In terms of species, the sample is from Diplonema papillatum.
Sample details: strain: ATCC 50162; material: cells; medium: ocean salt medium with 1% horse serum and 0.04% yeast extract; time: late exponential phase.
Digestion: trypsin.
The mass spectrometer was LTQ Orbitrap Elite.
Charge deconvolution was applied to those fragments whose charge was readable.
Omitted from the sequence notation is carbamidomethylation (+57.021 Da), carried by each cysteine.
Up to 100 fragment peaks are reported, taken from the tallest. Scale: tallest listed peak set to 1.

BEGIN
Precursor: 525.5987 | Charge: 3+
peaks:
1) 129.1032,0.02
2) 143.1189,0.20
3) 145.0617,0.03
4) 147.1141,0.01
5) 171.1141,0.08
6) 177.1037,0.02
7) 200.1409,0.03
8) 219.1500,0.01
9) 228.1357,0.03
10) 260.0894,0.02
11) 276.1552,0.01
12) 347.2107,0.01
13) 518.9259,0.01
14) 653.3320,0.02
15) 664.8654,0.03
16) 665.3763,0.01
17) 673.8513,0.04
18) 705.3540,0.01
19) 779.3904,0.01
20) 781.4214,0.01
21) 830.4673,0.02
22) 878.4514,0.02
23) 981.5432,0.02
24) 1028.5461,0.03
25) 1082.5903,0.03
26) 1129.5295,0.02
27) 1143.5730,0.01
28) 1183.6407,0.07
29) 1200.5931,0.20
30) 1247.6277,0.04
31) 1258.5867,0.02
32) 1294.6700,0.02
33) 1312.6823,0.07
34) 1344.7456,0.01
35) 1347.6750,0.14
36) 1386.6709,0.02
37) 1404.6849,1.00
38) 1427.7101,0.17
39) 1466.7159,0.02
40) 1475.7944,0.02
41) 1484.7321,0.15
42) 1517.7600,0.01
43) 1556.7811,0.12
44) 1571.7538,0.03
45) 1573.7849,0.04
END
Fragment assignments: y5 653.33, y6 +K 781.42, y8 +SL 981.54, y9 +T 1082.59, y10 +T 1183.64, y11 +E 1312.68, y12 +D 1427.71, y13 +G 1484.73, b2 +SG 145.06, b3 +D 260.09, y11-18 1294.67, y12-18^2 705.35, y13-18 1466.72
Candidate: SGDETTSLKDYVTR picked at isotope +3 (high, 90%)
Elemental formula: C65H106N18O27
Bond coverage: 8 of 13
Neutral mass: 1573.774 Da (M+3 peak)
Order taken from the database: S7-L8, D10-R14